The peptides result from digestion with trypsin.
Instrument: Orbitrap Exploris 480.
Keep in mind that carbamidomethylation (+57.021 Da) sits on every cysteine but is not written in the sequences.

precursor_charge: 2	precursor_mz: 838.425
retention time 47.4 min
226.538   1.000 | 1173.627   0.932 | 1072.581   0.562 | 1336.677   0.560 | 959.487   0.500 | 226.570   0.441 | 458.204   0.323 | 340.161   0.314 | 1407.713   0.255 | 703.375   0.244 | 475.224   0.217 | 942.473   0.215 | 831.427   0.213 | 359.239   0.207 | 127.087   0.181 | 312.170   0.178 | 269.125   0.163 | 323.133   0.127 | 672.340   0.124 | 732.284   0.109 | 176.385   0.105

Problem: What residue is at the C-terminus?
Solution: Arginine, i.e. R.

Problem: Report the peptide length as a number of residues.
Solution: Its length is 15 residues.

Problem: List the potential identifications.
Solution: GPNPHTIQQTQDALR (good, 90%)

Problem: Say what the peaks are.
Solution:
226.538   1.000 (?) | 1173.627   0.932 (y10) | 1072.581   0.562 (y9) | 1336.677   0.560 (?) | 959.487   0.500 (y8) | 226.570   0.441 (?) | 458.204   0.323 (?) | 340.161   0.314 (?) | 1407.713   0.255 (y12) | 703.375   0.244 (y6) | 475.224   0.217 (?) | 942.473   0.215 (y8-NH3) | 831.427   0.213 (y7) | 359.239   0.207 (y3) | 127.087   0.181 (a2) | 312.170   0.178 (?) | 269.125   0.163 (b3) | 323.133   0.127 (?) | 672.340   0.124 (?) | 732.284   0.109 (?) | 176.385   0.105 (?)